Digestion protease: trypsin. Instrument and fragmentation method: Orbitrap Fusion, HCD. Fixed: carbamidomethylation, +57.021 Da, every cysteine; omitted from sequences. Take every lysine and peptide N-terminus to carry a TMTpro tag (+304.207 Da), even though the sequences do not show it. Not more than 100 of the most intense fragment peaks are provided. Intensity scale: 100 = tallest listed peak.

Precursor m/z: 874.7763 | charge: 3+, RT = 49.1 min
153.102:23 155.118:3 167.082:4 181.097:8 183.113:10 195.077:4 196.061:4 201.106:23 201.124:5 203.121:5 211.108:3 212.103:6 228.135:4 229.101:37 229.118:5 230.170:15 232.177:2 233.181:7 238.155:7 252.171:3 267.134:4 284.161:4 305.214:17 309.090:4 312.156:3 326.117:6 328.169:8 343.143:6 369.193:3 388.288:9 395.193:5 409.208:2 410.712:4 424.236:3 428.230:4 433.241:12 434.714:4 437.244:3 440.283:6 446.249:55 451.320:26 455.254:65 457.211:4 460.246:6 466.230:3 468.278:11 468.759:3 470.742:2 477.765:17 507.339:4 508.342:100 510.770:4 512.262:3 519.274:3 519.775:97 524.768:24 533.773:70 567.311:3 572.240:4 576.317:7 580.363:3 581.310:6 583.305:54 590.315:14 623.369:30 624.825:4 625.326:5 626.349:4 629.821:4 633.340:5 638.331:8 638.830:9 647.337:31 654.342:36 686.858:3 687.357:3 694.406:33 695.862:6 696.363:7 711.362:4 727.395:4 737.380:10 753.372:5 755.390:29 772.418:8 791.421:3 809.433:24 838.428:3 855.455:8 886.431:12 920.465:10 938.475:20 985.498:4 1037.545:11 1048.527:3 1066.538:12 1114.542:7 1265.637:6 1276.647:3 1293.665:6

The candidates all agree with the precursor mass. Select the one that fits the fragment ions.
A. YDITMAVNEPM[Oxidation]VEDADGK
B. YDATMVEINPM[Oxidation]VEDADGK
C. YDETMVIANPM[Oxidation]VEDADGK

B, which is YDATMVEINPM[Oxidation]VEDADGK. The b and y ion matches total 10 for A, 15 for B and 10 for C.

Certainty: probable
Identified fragments: 305.214 = tag ion, 440.283 = a1, 451.320 = y1, 468.278 = b1, 508.342 = y2, 519.274 = y7++, 583.305 = b2, 623.369 = y3, 626.349 = a3, 654.342 = b3, 694.406 = y4, 727.395 = a4, 737.380 = b4-H2O, 755.390 = b4, 791.421 = y5-H2O, 809.433 = y5, 886.431 = b5, 920.465 = y6-H2O, 938.475 = y6, 985.498 = b6, 1037.545 = y7, 1114.542 = b7